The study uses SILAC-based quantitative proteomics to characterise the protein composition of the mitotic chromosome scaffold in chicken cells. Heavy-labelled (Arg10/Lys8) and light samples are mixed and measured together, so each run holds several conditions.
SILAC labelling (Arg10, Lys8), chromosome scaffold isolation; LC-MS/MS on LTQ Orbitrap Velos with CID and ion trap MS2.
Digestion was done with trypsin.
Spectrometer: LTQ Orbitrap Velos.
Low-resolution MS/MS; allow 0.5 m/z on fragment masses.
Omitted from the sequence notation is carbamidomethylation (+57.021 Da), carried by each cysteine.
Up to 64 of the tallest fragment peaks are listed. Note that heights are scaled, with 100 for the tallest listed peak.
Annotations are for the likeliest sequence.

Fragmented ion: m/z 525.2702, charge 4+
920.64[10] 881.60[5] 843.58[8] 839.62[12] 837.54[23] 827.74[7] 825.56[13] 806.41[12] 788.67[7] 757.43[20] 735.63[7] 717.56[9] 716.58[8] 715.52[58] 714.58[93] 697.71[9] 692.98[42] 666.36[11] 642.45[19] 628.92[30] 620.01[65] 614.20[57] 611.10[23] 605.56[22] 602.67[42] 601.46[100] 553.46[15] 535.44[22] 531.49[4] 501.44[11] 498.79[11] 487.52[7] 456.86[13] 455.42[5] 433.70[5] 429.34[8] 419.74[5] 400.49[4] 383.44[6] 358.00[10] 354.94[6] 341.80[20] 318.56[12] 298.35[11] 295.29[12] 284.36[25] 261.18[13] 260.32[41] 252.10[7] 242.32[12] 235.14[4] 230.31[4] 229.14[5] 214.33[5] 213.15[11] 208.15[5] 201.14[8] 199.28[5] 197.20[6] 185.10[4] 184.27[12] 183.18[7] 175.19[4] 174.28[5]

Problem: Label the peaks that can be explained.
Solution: 260.32 -> y2 +IK | 487.52 -> y4 +NI | 601.46 -> y5 +N | 714.58 -> y6 +I | 843.58 -> y7 +E | 837.54 -> y14(2+) | 201.14 -> b2 +EA | 213.15 -> b4(2+) +SH | 553.46 -> b5 +K | 692.98 -> b12(2+) | 806.41 -> b14(2+) +IN | 242.32 -> y2-H2O | 825.56 -> y7-H2O | 183.18 -> b2-H2O | 535.44 -> b5-H2O | 358.00 -> y6(2+) or b9(3+)

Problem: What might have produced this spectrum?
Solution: EASHKQIM[Oxidation]ENAEINNIIK (high)